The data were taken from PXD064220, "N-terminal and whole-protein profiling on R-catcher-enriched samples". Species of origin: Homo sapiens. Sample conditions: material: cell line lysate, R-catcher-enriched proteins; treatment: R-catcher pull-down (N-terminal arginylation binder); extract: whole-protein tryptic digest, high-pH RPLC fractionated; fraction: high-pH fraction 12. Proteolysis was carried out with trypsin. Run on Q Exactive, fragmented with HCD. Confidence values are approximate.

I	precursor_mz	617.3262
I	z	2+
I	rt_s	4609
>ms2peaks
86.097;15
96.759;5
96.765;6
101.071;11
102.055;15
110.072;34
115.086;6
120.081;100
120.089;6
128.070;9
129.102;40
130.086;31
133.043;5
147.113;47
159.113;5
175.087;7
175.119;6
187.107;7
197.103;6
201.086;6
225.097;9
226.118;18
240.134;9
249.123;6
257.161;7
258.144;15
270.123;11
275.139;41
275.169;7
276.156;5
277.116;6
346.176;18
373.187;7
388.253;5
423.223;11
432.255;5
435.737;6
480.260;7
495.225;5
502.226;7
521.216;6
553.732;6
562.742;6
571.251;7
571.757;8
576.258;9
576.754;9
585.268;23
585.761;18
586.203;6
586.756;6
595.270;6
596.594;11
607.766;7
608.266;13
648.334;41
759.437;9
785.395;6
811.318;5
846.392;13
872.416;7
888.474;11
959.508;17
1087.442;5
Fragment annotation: imm. L/I 86.097; imm. Q 101.071; imm. E 102.055; imm. F 120.081; b1 128.070; y1-H2O 129.102; y1-NH3 130.086; y1 147.113; internal AE 201.086; y2-H2O 257.161; y2-NH3 258.144; b2 275.139; y2 275.169; b3 346.176; y3 388.253; y7-H2O(2+) 435.737; y8(2+) 480.260; b5-H2O 571.251; y6 759.437; b7 846.392; y7 888.474; y8 959.508
Leading candidate: [Formyl]-VFAENKEIQK
Probability correct: 0.85
Formula: C55H88N14O18; Mass error: -1.8 ppm; Order taken from the database: N5-E7